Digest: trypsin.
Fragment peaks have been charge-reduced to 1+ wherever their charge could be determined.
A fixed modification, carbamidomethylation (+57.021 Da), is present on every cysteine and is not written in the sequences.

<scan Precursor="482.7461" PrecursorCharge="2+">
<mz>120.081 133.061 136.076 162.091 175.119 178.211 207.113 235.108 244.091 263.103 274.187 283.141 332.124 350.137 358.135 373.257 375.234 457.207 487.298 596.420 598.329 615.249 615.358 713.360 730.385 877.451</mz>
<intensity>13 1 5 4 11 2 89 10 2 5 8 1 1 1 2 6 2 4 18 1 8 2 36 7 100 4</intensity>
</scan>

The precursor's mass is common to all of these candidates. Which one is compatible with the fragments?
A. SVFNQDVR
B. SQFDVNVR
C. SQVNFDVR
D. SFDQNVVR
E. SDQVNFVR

The answer is D. In terms of matched b and y ions, the counts are 3 for A, 4 for B, 3 for C, 9 for D and 3 for E.

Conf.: almost certain
Fragment assignments: 175.119 (y1); 274.187 (y2); 373.257 (y3); 487.298 (y4); 615.358 (y5); 730.385 (y6); 877.451 (y7); 235.108 (b2); 350.137 (b3); 598.329 (y5-NH3); 713.360 (y6-NH3); 332.124 (b3-H2O); 207.113 (a2); 244.091 (internal DQ); 263.103 (internal FD); 358.135 (internal DQN); 457.207 (internal DQNV); 120.081 (imm F)